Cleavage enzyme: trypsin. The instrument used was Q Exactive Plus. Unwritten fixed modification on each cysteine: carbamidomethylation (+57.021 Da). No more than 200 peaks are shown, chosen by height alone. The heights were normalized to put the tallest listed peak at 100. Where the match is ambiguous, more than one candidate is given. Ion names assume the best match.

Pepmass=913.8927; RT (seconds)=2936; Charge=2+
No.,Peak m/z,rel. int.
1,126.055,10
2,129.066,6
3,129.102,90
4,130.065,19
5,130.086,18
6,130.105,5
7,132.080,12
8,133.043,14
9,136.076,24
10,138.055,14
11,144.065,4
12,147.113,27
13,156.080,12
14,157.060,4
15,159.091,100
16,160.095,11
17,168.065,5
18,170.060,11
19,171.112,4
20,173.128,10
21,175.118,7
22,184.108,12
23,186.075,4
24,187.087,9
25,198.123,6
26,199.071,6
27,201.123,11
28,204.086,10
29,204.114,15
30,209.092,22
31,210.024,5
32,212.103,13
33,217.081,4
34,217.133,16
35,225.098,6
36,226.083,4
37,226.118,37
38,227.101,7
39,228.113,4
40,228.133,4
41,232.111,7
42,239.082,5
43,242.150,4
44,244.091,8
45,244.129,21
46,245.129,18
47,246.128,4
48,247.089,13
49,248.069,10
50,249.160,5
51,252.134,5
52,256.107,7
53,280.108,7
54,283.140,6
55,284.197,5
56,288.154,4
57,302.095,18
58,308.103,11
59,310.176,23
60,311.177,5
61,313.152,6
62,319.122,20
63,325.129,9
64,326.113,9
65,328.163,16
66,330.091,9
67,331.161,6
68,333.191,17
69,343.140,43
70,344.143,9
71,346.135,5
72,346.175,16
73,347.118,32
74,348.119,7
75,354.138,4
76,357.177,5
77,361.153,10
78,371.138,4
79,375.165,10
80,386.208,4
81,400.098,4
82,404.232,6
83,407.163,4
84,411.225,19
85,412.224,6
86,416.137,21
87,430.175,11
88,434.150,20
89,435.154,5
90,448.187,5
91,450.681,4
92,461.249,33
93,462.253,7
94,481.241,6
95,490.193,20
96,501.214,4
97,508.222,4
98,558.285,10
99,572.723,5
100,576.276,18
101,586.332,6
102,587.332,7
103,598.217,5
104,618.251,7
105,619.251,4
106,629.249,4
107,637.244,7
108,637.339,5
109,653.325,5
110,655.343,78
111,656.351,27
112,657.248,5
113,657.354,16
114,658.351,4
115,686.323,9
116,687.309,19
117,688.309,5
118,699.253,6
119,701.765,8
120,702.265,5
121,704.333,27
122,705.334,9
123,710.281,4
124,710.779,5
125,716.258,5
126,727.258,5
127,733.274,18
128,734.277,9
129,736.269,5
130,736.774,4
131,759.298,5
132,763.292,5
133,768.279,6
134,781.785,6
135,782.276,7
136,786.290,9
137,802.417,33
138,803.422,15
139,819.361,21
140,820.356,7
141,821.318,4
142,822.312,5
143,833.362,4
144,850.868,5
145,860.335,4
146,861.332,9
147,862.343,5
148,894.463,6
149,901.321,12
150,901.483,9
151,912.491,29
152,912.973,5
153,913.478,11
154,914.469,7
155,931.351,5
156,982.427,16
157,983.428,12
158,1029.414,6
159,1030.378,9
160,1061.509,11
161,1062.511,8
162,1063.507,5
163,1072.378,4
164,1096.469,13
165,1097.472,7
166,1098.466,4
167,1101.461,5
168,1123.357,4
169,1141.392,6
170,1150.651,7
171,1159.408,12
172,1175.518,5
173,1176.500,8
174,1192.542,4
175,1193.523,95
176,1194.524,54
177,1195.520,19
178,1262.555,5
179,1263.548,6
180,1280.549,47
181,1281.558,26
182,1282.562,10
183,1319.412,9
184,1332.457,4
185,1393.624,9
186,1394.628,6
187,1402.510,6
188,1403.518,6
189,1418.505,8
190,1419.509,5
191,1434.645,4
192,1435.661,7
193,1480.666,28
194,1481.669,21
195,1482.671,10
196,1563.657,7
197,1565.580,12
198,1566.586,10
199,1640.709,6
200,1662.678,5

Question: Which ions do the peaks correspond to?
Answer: {"129.102": "y1-H2O", "130.086": "y1-NH3", "130.105": "y1-H2O isotope", "133.043": "imm. C(cam)", "136.076": "imm. Y", "147.113": "y1", "159.091": "imm. W", "160.095": "imm. W isotope", "244.091": "int DGA", "288.154": "int SLS", "319.122": "a2", "333.191": "y2", "343.140": "int CSL-H2O", "344.143": "int CSL-H2O isotope", "347.118": "b2", "348.119": "b2 isotope", "361.153": "int CSL", "375.165": "int PNY", "404.232": "y3", "416.137": "b3-H2O", "434.150": "b3", "435.154": "b3 isotope", "448.187": "int CSLS", "461.249": "y4", "462.253": "y4 isotope", "490.193": "int PNYD", "576.276": "y5", "618.251": "int PNYDQ", "619.251": "int PNYDQ isotope", "686.323": "y6-H2O", "687.309": "y6-NH3", "688.309": "y6-NH3 isotope", "704.333": "y6", "705.334": "y6 isotope", "733.274": "int PNYDQD", "734.277": "int PNYDQD isotope", "819.361": "y7", "982.427": "y8", "983.428": "y8 isotope", "1096.469": "y9", "1097.472": "y9 isotope", "1098.466": "y9 2nd isotope", "1175.518": "y10-H2O", "1176.500": "y10-NH3", "1193.523": "y10", "1194.524": "y10 isotope", "1195.520": "y10 2nd isotope", "1262.555": "y11-H2O", "1263.548": "y11-H2O isotope", "1280.549": "y11", "1281.558": "y11 isotope", "1282.562": "y11 2nd isotope", "1393.624": "y12", "1394.628": "y12 isotope", "1480.666": "y13", "1481.669": "y13 isotope", "1482.671": "y13 2nd isotope", "1640.709": "y14", "1662.678": "b14-H2O"}

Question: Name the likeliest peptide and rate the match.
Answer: WCSLSPNYDQDGAWK (firm, 99%)

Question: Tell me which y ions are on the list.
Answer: y1, y2, y3, y4, y5, y6, y7, y8, y9, y10, y11, y12, y13 and y14.